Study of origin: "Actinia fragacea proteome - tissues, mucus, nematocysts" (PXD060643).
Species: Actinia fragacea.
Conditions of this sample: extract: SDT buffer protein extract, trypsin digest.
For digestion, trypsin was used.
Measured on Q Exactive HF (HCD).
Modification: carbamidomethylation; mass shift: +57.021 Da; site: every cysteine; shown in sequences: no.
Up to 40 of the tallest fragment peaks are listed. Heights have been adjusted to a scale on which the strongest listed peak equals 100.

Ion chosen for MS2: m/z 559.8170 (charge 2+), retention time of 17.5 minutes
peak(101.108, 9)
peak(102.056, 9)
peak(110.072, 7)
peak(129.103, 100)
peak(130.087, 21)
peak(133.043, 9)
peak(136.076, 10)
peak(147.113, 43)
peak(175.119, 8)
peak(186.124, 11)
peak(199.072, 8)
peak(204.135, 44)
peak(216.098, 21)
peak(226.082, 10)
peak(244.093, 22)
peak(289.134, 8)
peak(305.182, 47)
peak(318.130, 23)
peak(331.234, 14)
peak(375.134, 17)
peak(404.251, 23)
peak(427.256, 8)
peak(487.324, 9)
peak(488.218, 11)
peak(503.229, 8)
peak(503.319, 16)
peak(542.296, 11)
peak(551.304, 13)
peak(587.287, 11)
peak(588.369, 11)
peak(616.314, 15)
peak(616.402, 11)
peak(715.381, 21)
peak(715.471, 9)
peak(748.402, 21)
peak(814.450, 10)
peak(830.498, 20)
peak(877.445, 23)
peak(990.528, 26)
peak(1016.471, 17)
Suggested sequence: KCDVIVVTGK (secure, 99%)
PTMs: only the fixed ones; Molecular formula: C48H87N13O15S; Calculated monoisotopic mass: 1117.6165 Da; Error: +2.6 ppm; Share of listed intensity explained: 68%; Cleavages seen: 9 of 9; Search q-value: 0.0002; Protein match: Vigilin-like (LOC116290901, A0A6P8HFY0); Protein positions: 950-959; Neutral mass: 1117.619 Da; Order not fixed by the main ion series: none
Fragment matches: y1 = 147.113 | y2 = 204.135 | y3 = 305.182 | y4 = 404.251 | y5 = 503.319 | y6 = 616.402 | y7 = 715.471 | y8 = 830.498 | y9 = 990.528 | b2 = 289.134 | b4 = 503.229 | b5 = 616.314 | b6 = 715.381 | b7 = 814.450 | y1-H2O = 129.103 | y1-NH3 = 130.087 | y2-H2O = 186.124 | a1 = 101.108 | prec-NH3++ = 551.304 | CDV internal = 375.134 | DVIV internal = 427.256 | CDVI internal = 488.218 | imm C(cam) = 133.043